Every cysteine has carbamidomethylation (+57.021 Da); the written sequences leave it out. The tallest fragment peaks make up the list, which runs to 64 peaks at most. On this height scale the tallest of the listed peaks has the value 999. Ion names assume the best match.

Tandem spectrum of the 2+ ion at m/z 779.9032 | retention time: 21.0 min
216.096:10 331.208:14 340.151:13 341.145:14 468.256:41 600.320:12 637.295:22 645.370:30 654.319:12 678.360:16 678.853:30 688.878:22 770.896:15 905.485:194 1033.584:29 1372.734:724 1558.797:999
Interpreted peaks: 1558.797 (precursor), 1372.734 (y13), 905.485 (y8), 468.256 (internal-PGANK), 645.370 (y6), 1033.584 (y9), 637.295 (b7-NH3), 678.360 (y13-NH3^2), 770.896 (precursor-H2O^2), 331.208 (y3), 341.145 (b4), 654.319 (b7)
Putative peptide: ADPGANKPYNTVVGR
Confidence in the match: highly likely, 90%
Modifications: none | Chemical formula: C67H107N21O22 | Theoretical neutral mass: 1557.7900 Da | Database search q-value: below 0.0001 | Protein match: Glutamate synthase [NADPH] large chain (gltB, A0A0H3CDU5) | Organism: Caulobacter vibrioides | Precursor neutral mass: 1557.792 Da

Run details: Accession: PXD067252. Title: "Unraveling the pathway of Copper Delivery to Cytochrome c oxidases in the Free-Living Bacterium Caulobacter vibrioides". Origin (species): Caulobacter vibrioides NA1000. Experimental condition: strain: NA1000; material: whole cells. Digested with trypsin. The peptides were measured on timsTOF Pro.